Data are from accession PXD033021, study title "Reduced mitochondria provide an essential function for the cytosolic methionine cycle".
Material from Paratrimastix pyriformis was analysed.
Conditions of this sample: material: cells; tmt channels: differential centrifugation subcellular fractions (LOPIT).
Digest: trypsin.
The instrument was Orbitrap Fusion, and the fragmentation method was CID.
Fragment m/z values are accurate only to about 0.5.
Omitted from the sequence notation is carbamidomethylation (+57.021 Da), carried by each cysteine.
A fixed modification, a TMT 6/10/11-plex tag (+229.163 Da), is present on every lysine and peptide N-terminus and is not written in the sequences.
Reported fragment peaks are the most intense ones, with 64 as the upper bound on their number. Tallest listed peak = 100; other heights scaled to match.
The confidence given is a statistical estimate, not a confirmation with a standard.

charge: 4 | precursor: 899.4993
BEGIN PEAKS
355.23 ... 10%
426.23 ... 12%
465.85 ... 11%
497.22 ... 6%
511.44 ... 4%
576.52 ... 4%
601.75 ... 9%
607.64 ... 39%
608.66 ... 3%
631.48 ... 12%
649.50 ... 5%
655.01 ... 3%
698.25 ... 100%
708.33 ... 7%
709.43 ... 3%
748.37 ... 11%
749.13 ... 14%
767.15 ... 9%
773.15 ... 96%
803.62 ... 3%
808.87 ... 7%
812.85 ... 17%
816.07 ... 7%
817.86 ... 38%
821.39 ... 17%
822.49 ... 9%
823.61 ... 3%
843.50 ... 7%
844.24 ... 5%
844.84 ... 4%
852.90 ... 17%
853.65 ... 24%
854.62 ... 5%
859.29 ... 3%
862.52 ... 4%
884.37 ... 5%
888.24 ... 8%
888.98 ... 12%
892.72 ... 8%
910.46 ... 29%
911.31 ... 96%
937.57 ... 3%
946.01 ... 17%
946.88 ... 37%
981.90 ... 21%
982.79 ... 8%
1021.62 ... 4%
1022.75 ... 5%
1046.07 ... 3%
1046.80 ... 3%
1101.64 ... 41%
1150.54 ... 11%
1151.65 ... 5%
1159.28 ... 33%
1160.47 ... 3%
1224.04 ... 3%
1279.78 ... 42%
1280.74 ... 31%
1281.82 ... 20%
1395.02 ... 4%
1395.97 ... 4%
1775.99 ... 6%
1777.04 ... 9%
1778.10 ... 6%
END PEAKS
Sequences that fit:
  MYALLAEEEPQEAAPVQTPPKPVAAEK, high, 99%
Modified residues: only the fixed ones
Monoisotopic mass: 3593.9624 Da
Precursor error: +1.6 ppm
Backbone bonds with an ion: 14 of 26
Source protein: Hyaluronan/mRNA-binding protein domain-containing protein (PAPYR_10430, A0ABQ8U5Z8)
Organism: Paratrimastix pyriformis
Measured neutral mass: 3593.968 Da
Residues whose order the peaks leave open: M1-L4, A6-E7, P10-Q11, P15-V16, P20-K21, P22-K27
Matched peaks: y6 = 843.50; y8 2+ = 649.50; y9 = 1395.02; y10 2+ = 748.37; y11 2+ = 812.85; y13 2+ = 910.46; y13 3+ = 607.64; y14 2+ = 946.01; y15 2+ = 981.90; y15 3+ = 655.01; y16 2+ = 1046.07; y18 3+ = 773.15; y19 3+ = 816.07; b4 = 708.33; b5 = 821.39; b7 = 1021.62; b8 = 1150.54; b13 2+ = 852.90; b14 = 1775.99; b14 2+ = 888.24; y14 3+ or b9-H2O 2+ = 631.48; b9 or y8-H2O = 1279.78; b4 13C = 709.43; b5 13C = 822.49; b8 13C = 1151.65; y9 13C = 1395.97